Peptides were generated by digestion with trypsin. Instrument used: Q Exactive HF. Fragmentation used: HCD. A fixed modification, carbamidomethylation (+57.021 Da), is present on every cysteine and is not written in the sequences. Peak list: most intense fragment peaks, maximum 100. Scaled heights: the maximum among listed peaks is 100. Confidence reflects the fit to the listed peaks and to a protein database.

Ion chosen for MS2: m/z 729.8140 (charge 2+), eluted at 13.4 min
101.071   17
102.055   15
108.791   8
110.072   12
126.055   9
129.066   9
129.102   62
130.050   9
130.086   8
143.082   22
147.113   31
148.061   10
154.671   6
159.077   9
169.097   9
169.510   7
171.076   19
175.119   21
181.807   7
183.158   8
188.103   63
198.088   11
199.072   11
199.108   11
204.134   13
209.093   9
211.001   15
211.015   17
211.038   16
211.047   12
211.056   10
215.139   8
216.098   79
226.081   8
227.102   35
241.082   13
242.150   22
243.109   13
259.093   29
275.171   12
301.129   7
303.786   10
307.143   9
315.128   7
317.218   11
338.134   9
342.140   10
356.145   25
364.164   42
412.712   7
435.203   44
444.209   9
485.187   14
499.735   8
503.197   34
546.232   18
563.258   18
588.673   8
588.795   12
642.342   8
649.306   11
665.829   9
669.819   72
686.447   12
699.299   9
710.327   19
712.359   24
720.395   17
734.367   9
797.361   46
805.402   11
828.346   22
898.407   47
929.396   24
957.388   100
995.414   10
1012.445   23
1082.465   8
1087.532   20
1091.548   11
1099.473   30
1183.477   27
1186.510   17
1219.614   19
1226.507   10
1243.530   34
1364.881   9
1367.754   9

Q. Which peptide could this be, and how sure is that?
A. NTGSSNTSFQAGCK (90%)

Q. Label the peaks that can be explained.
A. {"101.07": "immonium Q", "129.10": "y1-H2O", "130.09": "y1-NH3", "147.11": "y1", "188.10": "a2", "198.09": "b2-H2O", "199.07": "b2-NH3", "216.10": "b2", "307.14": "y2", "342.14": "b4-H2O", "364.16": "y3", "435.20": "y4", "546.23": "y5-NH3", "563.26": "y5", "710.33": "y6", "797.36": "y7", "898.41": "y8", "995.41": "y9-NH3", "1012.45": "y9", "1082.47": "y10-NH3", "1099.47": "y10", "1186.51": "y11", "1226.51": "y12-NH3", "1243.53": "y12"}

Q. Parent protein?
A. Voltage-dependent anion-selective channel protein 2-like (LOC116298539, A0A6P8ICS7, Actinia tenebrosa), residues 212 to 225.

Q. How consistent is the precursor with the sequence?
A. Theory gives m/z 729.8175; the error is then -4.8 ppm.

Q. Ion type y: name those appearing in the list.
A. y1, y2, y3, y4, y5, y6, y7, y8, y9, y10, y11 and y12.